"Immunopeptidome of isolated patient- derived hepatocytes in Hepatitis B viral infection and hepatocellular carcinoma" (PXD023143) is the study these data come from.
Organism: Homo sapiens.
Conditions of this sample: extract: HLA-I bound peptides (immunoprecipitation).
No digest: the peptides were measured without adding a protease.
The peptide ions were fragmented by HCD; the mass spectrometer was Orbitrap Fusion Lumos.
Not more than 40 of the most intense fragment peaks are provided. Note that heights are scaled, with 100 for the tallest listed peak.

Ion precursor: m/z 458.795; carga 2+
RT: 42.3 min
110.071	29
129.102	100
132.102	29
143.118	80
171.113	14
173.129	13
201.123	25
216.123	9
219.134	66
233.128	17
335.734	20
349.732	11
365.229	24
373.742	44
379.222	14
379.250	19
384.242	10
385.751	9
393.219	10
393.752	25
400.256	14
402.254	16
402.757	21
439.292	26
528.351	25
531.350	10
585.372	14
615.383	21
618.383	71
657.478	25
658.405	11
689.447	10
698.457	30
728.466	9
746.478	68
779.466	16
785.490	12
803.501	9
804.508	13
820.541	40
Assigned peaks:
132.102,y1 +L
219.134,y2 +S
531.350,y5 +KAL
618.383,y6 +S
746.478,y7 +K
373.742,y7++
171.113,b2 +GL
585.372,b6
698.457,b7 +L
349.732,b7++
785.490,b8 +S
201.123,y2-H2O
728.466,y7-H2O
365.229,y7-NH3++
384.242,b8-H2O++
143.118,a2
400.256,int(SKAL)
Proposed peptide: GLKSKALSL (99%)
Monoisotopic mass: 915.5753 Da
Intensity explained: 51%
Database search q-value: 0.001
Protein: DNA repair protein RAD52 homolog (RAD52, P43351)
Residues: 131-139
Measured neutral mass: 915.575 Da
Residues the ladder does not order: G1-L2, K5-A6